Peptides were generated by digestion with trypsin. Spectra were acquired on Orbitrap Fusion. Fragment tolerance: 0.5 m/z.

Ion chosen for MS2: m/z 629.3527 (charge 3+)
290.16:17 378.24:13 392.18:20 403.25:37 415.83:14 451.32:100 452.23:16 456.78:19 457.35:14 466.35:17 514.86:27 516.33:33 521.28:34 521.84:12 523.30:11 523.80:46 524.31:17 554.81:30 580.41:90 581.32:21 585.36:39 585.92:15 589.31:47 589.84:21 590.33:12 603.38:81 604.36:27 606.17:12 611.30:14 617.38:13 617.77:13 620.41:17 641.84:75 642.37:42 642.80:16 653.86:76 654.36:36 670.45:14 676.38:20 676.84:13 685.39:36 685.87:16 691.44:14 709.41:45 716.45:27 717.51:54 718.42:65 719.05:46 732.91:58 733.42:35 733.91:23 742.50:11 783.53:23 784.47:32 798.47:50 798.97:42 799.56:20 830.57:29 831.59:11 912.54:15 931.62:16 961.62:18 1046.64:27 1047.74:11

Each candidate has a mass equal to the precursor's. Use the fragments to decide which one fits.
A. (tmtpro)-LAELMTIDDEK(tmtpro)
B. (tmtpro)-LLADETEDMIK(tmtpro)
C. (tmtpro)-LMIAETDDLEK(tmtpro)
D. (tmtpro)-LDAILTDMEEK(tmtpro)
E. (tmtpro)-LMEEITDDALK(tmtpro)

D = (tmtpro)-LDAILTDMEEK(tmtpro).

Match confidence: confident
Fragment annotation:
- 451.32: y1
- 580.41: y2
- 653.86: b9^2
- 641.84: y8^2
- 718.42: b10^2
- 717.51: b4
- 589.31: b8^2
- 523.80: b7^2
- 709.41: y3
- 585.36: y7^2
- 830.57: b5
- 1046.64: b7
- 514.86: b7-18^2
- 581.32: y2 13C
- 466.35: b6^2
- 452.23: y1 13C
- 931.62: b6
- 415.83: b5^2
- 457.35: b6-18^2
- 691.44: y3-18
- 831.59: b5 13C
- 1047.74: b7 13C